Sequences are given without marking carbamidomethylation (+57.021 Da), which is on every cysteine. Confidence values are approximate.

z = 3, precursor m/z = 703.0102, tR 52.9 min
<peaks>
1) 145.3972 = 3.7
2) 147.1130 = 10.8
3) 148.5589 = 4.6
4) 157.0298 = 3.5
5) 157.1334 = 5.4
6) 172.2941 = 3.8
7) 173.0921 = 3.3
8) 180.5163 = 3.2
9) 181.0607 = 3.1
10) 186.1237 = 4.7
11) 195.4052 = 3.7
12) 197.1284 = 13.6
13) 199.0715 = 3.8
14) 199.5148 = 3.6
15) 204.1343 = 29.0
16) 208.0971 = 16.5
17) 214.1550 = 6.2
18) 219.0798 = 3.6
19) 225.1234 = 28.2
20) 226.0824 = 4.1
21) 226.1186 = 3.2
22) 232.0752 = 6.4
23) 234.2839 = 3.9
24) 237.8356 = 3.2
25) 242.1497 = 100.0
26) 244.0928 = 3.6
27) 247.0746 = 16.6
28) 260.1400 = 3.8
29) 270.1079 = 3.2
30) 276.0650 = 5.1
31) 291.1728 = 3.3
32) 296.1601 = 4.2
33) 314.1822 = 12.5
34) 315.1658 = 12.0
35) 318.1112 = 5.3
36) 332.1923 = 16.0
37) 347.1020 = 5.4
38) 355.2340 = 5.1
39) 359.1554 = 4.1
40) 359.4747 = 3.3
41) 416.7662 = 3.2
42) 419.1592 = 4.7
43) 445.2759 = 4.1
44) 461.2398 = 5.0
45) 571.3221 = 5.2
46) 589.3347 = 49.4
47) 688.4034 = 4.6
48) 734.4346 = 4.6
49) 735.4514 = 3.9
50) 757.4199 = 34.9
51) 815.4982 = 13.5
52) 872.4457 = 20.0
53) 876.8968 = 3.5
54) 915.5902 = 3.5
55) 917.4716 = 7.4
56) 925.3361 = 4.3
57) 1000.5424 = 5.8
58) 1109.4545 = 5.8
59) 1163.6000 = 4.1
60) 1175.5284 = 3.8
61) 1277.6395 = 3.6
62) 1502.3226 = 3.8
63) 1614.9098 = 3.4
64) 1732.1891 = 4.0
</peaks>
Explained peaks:
y1 +K 147.1130
y2 +G 204.1343
y3 +Q 332.1923
y4 +L 445.2759
y7 +PTN 757.4199
y8 +D 872.4457
y9 +K 1000.5424
y10 +Y 1163.6000
y11 +N 1277.6395
y15^2 876.8968
b2 +LQ 242.1497
b3 +I 355.2340
y2-H2O 186.1237
y3-H2O 314.1822
y3-NH3 315.1658
b2-NH3 225.1234
a2 214.1550
int EN-H2O 226.0824
int AC 232.0752
int EN 244.0928
int CD 276.0650
int ACD 347.1020
Candidate peptides:
- LQIACDENYKDPTNLQGK, confident, 99%
Monoisotopic mass: 2106.0052 Da; Explained intensity: 56%; Cleavages seen: 11 of 17; Residues whose order the peaks leave open: L1-Q2, A4-E7, P12-N14

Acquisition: Digestion of the proteins employed trypsin. MS instrument: Q Exactive.